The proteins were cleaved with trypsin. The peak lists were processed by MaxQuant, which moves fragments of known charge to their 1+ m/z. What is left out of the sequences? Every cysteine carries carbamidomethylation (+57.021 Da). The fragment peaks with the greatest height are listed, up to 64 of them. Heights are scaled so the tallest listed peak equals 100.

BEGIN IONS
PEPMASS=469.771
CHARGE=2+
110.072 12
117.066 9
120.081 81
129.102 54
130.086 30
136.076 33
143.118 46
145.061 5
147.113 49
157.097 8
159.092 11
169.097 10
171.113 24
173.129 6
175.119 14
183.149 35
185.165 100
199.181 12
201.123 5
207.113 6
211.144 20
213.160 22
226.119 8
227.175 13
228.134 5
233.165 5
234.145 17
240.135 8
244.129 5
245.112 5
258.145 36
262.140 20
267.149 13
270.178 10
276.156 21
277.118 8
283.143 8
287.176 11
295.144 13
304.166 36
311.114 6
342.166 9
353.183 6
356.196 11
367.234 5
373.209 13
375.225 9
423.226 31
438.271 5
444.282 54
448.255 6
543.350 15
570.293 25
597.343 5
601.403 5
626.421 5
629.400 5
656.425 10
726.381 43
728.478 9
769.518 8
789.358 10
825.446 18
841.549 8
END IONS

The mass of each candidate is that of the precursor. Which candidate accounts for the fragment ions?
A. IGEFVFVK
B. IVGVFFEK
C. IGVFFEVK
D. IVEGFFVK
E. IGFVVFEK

IVGVFFEK, listed as B. Matched b and y ion counts: 3 for A, 8 for B, 5 for C, 5 for D and 5 for E.

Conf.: 99%
Fragment annotation: 147.113 (y1), 276.156 (y2), 423.226 (y3), 570.293 (y4), 726.381 (y6), 825.446 (y7), 213.160 (b2), 270.178 (b3), 129.102 (y1-H2O), 130.086 (y1-NH3), 258.145 (y2-H2O), 185.165 (a2), 157.097 (internal-VG), 267.149 (internal-FF-CO), 277.118 (internal-FE), 295.144 (internal-FF), 304.166 (internal-GVF), 120.081 (imm F)